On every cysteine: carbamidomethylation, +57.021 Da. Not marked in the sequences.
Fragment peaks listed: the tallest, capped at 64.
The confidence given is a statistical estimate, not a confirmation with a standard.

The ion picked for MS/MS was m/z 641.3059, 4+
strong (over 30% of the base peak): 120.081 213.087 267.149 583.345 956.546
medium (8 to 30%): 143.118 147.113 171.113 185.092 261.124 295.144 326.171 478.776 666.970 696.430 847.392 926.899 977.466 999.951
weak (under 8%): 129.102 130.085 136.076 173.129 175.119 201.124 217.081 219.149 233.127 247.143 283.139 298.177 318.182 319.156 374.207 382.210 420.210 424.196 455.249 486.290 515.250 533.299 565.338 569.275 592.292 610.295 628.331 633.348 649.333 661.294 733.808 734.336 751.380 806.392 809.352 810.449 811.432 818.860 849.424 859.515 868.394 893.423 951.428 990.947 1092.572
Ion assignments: none
Top hit: unassigned
Precursor neutral mass: 2561.194 Da

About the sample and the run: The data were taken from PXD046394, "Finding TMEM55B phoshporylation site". Organism(s): Homo sapiens. Recorded for this sample: strain: U2OS; material: cells; genotype: TMEM55B wild type-GFP expression (adenovirus); extract: GFP pull-down, gel band, chymotrypsin digest. Precursors were fragmented using HCD; instrument: Orbitrap Fusion Lumos.